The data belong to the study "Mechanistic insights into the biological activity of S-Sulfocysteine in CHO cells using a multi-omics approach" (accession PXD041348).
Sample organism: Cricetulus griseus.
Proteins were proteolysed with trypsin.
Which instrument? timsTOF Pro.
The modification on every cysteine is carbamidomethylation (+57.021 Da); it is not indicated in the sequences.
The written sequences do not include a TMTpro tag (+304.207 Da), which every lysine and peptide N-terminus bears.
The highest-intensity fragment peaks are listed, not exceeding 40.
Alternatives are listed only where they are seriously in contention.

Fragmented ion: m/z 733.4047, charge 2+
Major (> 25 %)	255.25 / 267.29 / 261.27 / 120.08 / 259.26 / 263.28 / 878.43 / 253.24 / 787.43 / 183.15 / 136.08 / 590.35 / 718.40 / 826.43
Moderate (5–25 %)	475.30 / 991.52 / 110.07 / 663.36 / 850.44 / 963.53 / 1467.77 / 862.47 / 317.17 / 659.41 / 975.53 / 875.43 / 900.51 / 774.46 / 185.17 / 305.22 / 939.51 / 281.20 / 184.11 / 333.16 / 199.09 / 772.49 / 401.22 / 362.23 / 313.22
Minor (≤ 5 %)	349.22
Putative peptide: GIDQCIPLFV (confidence 99%)
Modified residues: only the fixed ones; Monoisotopic mass: 1464.7971 Da; Mass error: -1.6 ppm; Backbone bonds with an ion: 5 of 9; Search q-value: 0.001; Cleavage: one end was not made by the enzyme
Fragment assignments: {"immonium F": 120.08, "b5": 878.43, "b3": 590.35, "b4": 718.40, "y4": 475.30, "b6": 991.52, "a5": 850.44, "a6": 963.53, "b1": 362.23}